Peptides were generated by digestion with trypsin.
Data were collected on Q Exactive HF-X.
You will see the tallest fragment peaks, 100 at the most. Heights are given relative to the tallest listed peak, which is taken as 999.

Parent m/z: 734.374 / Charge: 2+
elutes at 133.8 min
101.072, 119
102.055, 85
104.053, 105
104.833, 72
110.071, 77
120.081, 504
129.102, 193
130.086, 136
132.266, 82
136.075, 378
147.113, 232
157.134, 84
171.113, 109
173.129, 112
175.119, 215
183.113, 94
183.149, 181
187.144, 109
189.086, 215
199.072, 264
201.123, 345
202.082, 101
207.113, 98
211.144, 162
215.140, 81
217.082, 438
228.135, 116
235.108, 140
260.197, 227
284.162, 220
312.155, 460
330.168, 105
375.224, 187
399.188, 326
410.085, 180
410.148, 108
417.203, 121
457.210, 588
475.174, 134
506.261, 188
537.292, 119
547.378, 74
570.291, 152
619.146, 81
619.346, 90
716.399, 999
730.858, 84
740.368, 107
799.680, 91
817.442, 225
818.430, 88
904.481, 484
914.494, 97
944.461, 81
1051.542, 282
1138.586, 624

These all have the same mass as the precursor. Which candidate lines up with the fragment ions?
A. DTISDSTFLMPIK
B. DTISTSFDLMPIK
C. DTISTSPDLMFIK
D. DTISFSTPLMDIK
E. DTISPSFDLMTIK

DTISFSTPLMDIK, option D.

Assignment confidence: very high
Assignments:
imm(M) 104.053
imm(F) 120.081
y1-18 129.102
y1-17 130.086
y1 147.113
int. IS-28 173.129
int. IS-18 183.113
int. PL-28 183.149
int. TI-28 187.144
a2 189.086
b2-18 199.072
int. IS 201.123
int. SF-28 207.113
int. PL 211.144
int. TI 215.140
b2 217.082
int. SF 235.108
y2 260.197
b3-18 312.155
b3 330.168
y3 375.224
b4-18 399.188
b4 417.203
int. PLMD 457.210
y4 506.261
int. PLMDI 570.291
y5 619.346
y6 716.399
y7 817.442
y8 904.481
b9-18 944.461
y9 1051.542
y10 1138.586